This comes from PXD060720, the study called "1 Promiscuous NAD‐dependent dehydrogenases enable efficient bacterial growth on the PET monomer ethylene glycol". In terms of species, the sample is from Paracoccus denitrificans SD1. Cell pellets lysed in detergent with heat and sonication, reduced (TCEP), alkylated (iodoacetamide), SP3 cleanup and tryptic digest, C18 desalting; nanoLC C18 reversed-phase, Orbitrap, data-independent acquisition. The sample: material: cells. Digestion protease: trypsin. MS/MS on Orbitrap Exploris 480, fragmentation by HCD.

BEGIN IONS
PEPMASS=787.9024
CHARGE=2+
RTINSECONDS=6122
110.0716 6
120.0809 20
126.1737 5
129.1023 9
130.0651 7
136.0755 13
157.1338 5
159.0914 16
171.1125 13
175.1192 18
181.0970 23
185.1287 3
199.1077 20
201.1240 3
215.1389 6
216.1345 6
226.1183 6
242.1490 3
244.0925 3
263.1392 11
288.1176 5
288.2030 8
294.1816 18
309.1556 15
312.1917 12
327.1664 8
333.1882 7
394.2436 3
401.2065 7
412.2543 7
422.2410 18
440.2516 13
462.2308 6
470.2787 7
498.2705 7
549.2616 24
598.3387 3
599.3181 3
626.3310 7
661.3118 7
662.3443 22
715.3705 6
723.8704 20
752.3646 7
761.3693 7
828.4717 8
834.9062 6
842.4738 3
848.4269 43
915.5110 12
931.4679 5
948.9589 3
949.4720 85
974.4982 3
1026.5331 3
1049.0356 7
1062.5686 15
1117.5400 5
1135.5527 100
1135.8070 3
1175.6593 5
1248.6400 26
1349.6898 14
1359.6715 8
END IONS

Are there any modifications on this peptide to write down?
No modification to report.

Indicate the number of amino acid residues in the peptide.
Its length is 14 residues.

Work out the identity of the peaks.
159.0914 is imm. W, 171.1125 is internal PT-CO, 175.1192 is y1, 181.0970 is internal PT-H2O, 199.1077 is internal PT, 201.1240 is internal LS, 215.1389 is internal TL, 226.1183 is b3, 288.1176 is internal ESA, 294.1816 is internal PTL-H2O, 309.1556 is b4-H2O, 312.1917 is internal PTL, 327.1664 is b4, 333.1882 is y3, 412.2543 is a5, 422.2410 is b5-H2O, 440.2516 is b5, 462.2308 is y4, 498.2705 is internal PTLW, 549.2616 is y5, 598.3387 is a6, 599.3181 is internal PTLWT, 626.3310 is b6, 662.3443 is y6, 723.8704 is y12++, 848.4269 is y7, 931.4679 is y8-H2O, 949.4720 is y8, 1026.5331 is b9, 1117.5400 is y9-H2O, 1135.5527 is y9, 1248.6400 is y10, 1349.6898 is y11

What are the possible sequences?
GAPTLWTWLSESAR (0.99)

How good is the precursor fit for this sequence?
Taking 787.9017 as the calculated m/z, the error equals +0.9 ppm.